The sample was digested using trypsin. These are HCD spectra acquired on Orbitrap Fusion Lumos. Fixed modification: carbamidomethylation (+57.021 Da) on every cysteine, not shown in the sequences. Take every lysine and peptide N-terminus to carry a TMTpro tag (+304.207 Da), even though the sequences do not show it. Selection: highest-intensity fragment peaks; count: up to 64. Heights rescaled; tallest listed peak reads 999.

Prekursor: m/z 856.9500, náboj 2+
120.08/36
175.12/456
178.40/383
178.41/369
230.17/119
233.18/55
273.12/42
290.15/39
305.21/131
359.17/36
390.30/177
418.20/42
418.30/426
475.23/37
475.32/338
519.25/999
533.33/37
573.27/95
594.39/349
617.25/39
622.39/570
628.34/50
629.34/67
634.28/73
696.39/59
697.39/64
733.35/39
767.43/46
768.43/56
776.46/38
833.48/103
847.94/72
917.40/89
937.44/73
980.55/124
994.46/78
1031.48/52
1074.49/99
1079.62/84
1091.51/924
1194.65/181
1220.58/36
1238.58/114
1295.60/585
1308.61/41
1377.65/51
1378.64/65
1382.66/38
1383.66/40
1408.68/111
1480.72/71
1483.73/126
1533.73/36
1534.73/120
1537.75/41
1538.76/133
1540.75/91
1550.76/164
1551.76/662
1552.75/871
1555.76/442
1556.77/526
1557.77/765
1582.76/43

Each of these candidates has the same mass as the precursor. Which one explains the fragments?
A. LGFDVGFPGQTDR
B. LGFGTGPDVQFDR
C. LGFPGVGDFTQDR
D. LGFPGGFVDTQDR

Answer: D
Per candidate, the matched b and y ions number 11 for A, 9 for B, 15 for C and 19 for D.

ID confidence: near certain, 99%
Peak labels:
y1 +R: 175.12
y2 +D: 290.15
y3 +Q: 418.20
y4 +T: 519.25
y5 +D: 634.28
y6 +V: 733.35
y8 +GF: 937.44
y9 +G: 994.46
y10 +P: 1091.51
y11 +F: 1238.58
y12 +G: 1295.60
b1 +L: 418.30
b2 +G: 475.32
b3 +F: 622.39
b5 +PG: 776.46
b6 +G: 833.48
b7 +F: 980.55
b8 +V: 1079.62
b9 +D: 1194.65
y2-NH3: 273.12
y5-NH3: 617.25
y10-NH3: 1074.49
y11-H2O: 1220.58
a1: 390.30
a3: 594.39
prec-H2O²⁺: 847.94
int GFPG: 359.17
int PGGFVD: 573.27
imm F: 120.08
intact tag: 305.21